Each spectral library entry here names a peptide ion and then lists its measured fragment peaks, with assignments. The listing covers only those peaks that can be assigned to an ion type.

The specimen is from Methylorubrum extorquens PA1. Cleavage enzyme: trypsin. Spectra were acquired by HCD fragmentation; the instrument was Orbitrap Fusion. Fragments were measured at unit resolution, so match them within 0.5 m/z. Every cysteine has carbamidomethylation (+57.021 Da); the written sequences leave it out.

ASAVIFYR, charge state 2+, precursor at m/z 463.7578
120.14;17.7 "F immonium"
131.19;18.4 "a2"
136.10;8.1 "Y immonium"
141.00;9.4 "b2-H2O"
157.07;5.8 "y1-H2O"
159.01;22.3 "b2"
175.14;23.0 "y1"
212.13;45.3 "b3-H2O"
230.16;21.1 "b3"
321.23;13.1 "y2-NH3"
329.13;9.0 "b4"
338.26;6.1 "y2"
485.36;47.3 "y3"
486.45;15.8 "y3 isotope"
598.46;100.0 "y4"
599.40;24.7 "y4 isotope"
697.63;33.4 "y5"
698.63;8.4 "y5 isotope"
768.52;20.3 "y6"
769.62;6.9 "y6 isotope"
855.66;5.0 "y7"
Estimated probability: 0.99